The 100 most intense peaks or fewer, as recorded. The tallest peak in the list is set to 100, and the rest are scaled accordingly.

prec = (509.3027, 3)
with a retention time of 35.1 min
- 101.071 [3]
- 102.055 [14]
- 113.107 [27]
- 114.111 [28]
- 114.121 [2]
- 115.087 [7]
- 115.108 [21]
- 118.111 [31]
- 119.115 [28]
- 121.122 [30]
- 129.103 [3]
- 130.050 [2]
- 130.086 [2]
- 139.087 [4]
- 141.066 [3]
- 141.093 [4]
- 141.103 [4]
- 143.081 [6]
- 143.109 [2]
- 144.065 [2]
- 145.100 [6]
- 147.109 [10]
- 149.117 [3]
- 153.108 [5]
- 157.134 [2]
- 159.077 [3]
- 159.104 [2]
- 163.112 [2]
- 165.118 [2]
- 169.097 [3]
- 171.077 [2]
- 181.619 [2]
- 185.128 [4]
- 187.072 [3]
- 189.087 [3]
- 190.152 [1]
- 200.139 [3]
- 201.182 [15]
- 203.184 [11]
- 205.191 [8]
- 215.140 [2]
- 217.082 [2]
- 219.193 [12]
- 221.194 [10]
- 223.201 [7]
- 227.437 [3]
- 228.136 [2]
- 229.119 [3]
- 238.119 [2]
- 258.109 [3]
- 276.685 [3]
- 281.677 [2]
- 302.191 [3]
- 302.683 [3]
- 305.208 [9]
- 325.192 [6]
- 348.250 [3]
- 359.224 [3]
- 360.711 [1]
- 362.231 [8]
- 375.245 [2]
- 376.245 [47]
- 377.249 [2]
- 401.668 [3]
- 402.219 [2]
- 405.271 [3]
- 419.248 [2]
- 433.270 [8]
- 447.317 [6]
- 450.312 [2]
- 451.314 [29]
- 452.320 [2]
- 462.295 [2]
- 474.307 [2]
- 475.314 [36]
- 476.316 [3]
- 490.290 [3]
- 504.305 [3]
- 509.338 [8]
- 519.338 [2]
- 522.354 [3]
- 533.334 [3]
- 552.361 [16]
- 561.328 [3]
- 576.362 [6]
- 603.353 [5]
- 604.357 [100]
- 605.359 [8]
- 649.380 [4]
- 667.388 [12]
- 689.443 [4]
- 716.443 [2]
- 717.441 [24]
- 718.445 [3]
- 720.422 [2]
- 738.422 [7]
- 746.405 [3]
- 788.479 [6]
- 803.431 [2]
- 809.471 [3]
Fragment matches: y1 +K[iTRAQ8plex] 451.314, y2 +T 552.361, y2++ 276.685, y3 +N[Deamidated] 667.388, y4 +A 738.422, y5 +A 809.471, b1 +[iTRAQ8plex]-A 376.245, b2 +V 475.314, b3 +E 604.357, b4 +L 717.441, b5 +A 788.479, y3-H2O 649.380, y3-H2O++ 325.192, y4-H2O 720.422, y4-H2O++ 360.711, a1 348.250, a2 447.317, a3 576.362, a4 689.443, AA-CO internal 115.087, AA internal 143.081, LA-CO internal 157.134, AN[Deamidated]-CO internal 159.077, LA internal 185.128, AN[Deamidated] internal 187.072, N[Deamidated]T-CO internal 189.087, N[Deamidated]T internal 217.082, VE internal 229.119, AAN[Deamidated] internal 258.109, imm E 102.055, intact tag 305.208, reporter 113.107, reporter 114.111, reporter 114.121, reporter 115.108, reporter 118.111, reporter 119.115, reporter 121.122, b1 13C 377.249, y1 13C 452.320, b2 13C 476.316, b3 13C 605.359, b4 13C 718.445
What it could be:
  [iTRAQ8plex]-AVELAAN[Deamidated]TK[iTRAQ8plex] | confident
PTMs: an iTRAQ 8-plex tag on the N-terminus, deamidation on N7 and an iTRAQ 8-plex tag on K9
Chemical formula: C53[13C]14H116N16[15N]2O21
Intensity explained: 72%
Bonds covered: 8 of 8
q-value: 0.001
Taxon: Capra hircus
Measured neutral mass: 1524.886 Da
Residues whose order the peaks leave open: none

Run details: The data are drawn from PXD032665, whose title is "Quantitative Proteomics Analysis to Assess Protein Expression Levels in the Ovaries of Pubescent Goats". Species of origin: Capra hircus. Conditions of this sample: strain: Anhui white goat; material: ovary; itraq mix: prepubertal and pubertal ovaries. Proteolysis was carried out with trypsin. Measurements were performed with Q Exactive HF as the instrument.